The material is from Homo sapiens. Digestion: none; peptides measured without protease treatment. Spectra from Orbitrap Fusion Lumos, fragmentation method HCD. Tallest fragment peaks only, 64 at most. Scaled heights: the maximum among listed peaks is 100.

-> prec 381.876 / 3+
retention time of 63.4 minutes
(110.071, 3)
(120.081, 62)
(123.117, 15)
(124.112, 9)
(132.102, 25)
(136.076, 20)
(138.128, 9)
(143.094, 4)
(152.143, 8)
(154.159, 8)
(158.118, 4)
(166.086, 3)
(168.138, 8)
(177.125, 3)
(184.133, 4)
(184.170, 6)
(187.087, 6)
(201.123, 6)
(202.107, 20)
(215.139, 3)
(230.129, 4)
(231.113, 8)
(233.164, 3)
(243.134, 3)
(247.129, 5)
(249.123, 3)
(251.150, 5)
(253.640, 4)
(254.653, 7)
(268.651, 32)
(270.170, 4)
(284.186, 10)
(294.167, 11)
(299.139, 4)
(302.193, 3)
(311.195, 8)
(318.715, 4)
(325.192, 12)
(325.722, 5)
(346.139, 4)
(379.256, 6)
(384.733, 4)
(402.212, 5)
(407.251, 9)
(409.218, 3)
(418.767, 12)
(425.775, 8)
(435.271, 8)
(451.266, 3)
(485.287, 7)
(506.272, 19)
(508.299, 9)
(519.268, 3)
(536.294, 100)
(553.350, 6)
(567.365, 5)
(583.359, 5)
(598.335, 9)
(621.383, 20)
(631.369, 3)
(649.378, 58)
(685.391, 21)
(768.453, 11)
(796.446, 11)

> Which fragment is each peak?
ion	m/z
b4	536.294
imm(F)	120.081
b5	649.378
b4^2	268.651
y1	132.102
a5	621.383
b5^2	325.192
b2	294.167
b6	796.446
a6	768.453
b3	407.251
a4	508.299
int. FT-H2O	231.113
a3	379.256
int. HI	251.150
y2	247.129
int. IE	243.134
b5-H2O	631.369
b4-NH3	519.268
imm(H)	110.071
int. FT	249.123
int. IE-CO	215.139

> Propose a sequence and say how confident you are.
1. RHIEIFTDL, 99%

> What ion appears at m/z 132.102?
You are looking at y1 at m/z 132.102, which corresponds to the last residue (L), charge 1+.

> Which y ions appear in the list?
y1 and y2.

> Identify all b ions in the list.
b2, b3, b4, b5 and b6.